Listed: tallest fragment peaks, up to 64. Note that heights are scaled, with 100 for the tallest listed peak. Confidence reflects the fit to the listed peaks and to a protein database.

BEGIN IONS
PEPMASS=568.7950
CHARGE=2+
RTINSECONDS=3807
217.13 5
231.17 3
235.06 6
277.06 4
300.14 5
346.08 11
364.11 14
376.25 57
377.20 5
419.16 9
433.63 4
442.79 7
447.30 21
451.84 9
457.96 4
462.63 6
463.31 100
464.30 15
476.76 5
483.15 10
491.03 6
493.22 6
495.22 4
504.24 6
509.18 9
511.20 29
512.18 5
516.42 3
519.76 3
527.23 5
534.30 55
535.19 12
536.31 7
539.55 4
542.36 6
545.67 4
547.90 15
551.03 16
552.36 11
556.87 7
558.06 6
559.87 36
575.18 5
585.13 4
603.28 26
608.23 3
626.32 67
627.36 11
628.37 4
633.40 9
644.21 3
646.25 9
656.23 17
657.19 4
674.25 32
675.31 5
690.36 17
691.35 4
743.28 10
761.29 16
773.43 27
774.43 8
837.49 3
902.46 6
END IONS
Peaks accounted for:
m/z 463.31: y2
m/z 626.32: y3
m/z 376.25: y1
m/z 559.87: parent-H2O^2+
m/z 674.25: b5
m/z 511.20: b4
m/z 773.43: y4
m/z 656.23: b5-H2O
m/z 761.29: b6
m/z 464.30: y2 isotope
m/z 364.11: b3
m/z 627.36: y3 isotope
m/z 346.08: b3-H2O
m/z 483.15: a4
m/z 743.28: b6-H2O
m/z 451.84: y5^2+
m/z 646.25: a5
m/z 774.43: y4 isotope
m/z 493.22: b4-H2O
m/z 902.46: y5
m/z 235.06: b2
m/z 217.13: b2-H2O
m/z 512.18: b4 isotope
m/z 377.20: y1 isotope
m/z 675.31: b5 isotope
m/z 657.19: b5-H2O isotope
m/z 495.22: y6^2+
Matches:
* FSEFYSK(+229.16): confident
Bonds covered: 6 of 6
Source protein: Ubiquitin-like domain-containing CTD phosphatase 1 (UBLCP1, Q8WVY7)
Residues: 239-245
Protein's organism: Homo sapiens
Precursor neutral mass: 1135.575 Da

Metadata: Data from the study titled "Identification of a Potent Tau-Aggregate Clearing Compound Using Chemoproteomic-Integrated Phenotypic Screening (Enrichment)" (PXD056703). The sample was prepared from Homo sapiens. Experimental condition: strain: SH-SY5Y; material: cell lysate; extract: streptavidin enrichment of probe-labelled proteins. Peptides were generated by digestion with trypsin. Mass spectrometer: Orbitrap Fusion Lumos. Fragmentation method: CID. Expect fragment mass errors of up to 0.5 m/z.